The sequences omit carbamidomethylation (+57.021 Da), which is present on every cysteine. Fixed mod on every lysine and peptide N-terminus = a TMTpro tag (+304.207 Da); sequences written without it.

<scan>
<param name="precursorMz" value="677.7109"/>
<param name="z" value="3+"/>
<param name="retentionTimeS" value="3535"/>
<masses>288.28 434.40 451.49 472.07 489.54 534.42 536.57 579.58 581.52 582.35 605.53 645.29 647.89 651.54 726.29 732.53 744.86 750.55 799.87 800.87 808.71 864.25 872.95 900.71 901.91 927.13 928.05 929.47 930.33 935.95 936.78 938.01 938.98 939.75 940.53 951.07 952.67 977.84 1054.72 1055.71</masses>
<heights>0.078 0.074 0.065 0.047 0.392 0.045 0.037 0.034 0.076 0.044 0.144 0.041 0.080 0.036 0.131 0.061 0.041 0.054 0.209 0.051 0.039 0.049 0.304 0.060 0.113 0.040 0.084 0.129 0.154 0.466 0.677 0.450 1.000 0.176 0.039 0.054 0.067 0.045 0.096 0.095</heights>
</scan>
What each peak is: y5++ (489.54), b9++ (872.95), y10++ (799.87), y9++ (726.29), b10++ (929.47), b6 (1054.72), y2 (288.28), b2 (581.52), b1 (434.40), y5 (977.84)
Peptide call: EFPNFDKQELR
Match confidence: 95%
Modified residues: only the fixed ones
Formula: C80[13C]14H145N19[15N]4O26
Bond coverage: 5 of 10
Source protein: SWI/SNF-related matrix-associated actin-dependent regulator of chromatin subfamily A containing DEAD/H box 1 (SMARCAD1, Q9H4L7)
Taxon: Homo sapiens
Neutral mass: 2030.111 Da

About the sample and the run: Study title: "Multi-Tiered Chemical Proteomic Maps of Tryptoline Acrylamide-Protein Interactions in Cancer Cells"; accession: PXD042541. Biological source: Homo sapiens. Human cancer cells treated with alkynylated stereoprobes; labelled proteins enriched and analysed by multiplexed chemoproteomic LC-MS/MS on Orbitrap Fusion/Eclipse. Experimental condition: strain: Ramos; material: cells. The protease used was trypsin. Which fragmentation method? CID. Expect fragment mass errors of up to 0.5 m/z.